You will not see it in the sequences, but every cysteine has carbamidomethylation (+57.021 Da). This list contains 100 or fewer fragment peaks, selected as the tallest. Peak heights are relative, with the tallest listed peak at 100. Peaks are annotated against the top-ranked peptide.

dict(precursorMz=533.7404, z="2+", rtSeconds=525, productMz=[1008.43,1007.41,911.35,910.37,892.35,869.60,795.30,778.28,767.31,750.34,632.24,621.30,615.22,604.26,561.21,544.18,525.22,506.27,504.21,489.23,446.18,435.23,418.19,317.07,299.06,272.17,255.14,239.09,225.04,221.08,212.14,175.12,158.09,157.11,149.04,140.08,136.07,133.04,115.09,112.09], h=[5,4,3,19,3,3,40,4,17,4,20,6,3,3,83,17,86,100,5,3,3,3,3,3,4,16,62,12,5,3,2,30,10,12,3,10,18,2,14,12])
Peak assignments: 175.12 -> y1, 272.17 -> y2, 435.23 -> y3, 506.27 -> y4, 621.30 -> y5, 750.34 -> y6, 910.37 -> y7, 446.18 -> b3, 561.21 -> b4, 632.24 -> b5, 795.30 -> b6, 892.35 -> b7, 157.11 -> y1-H2O, 158.09 -> y1-NH3, 255.14 -> y2-NH3, 604.26 -> y5-NH3, 544.18 -> b4-NH3, 615.22 -> b5-NH3, 778.28 -> b6-NH3, 418.19 -> a3, 767.31 -> a6, 525.22 -> precursor-NH3²⁺, 112.09 -> imm R-NH3, 133.04 -> imm C(cam), 136.07 -> imm Y
Leading candidate: RCEDAYPR
Match probability: 0.99
Modified residues: only the fixed ones
Chemical formula: C43H67N15O15S
Calculated mass: 1065.4662 Da
Matched intensity: 88%
Bonds covered: 7 of 7
Protein match: Kallikrein-5 (KLK5, Q9Y337)
Position in protein: 216-223
Species: Homo sapiens
Measured neutral mass: 1065.466 Da

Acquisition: Sampled organism(s): Homo sapiens. Proteolysis was carried out with trypsin. Fragmentation type: HCD.